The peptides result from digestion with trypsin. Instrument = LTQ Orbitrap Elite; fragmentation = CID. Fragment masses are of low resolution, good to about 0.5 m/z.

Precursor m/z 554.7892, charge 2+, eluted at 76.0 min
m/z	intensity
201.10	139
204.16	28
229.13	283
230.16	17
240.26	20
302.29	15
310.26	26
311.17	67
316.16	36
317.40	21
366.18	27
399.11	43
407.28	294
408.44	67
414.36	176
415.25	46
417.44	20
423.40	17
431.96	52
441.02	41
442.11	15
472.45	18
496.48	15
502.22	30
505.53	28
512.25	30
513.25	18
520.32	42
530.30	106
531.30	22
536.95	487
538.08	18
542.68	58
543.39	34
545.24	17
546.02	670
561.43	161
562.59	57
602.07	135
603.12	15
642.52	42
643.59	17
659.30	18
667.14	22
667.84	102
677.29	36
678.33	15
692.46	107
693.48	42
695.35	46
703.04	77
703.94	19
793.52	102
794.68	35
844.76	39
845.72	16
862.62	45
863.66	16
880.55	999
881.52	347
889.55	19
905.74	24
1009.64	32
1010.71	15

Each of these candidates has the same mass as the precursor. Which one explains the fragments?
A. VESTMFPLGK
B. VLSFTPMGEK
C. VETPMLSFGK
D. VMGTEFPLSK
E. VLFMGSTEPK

VESTMFPLGK, listed as A.

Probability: 99%
Assignments: y2 (204.16) | y4 (414.36) | y5 (561.43) | y6 (692.46) | y7 (793.52) | y8 (880.55) | y9 (1009.64) | y9++ (505.53) | b2 (229.13) | b3 (316.16) | b6 (695.35) | y5-H2O (543.39) | y8-H2O (862.62) | b5-H2O (530.30) | b6-H2O (677.29) | a2 (201.10) | a5 (520.32) | precursor-H2O++ (546.02) | y4 iso1 (415.25) | b5-H2O iso1 (531.30) | y5 iso1 (562.59) | b6-H2O iso1 (678.33) | y6 iso1 (693.48) | y7 iso1 (794.68) | y8-H2O iso1 (863.66) | y8 iso1 (881.52) | y9 iso1 (1010.71)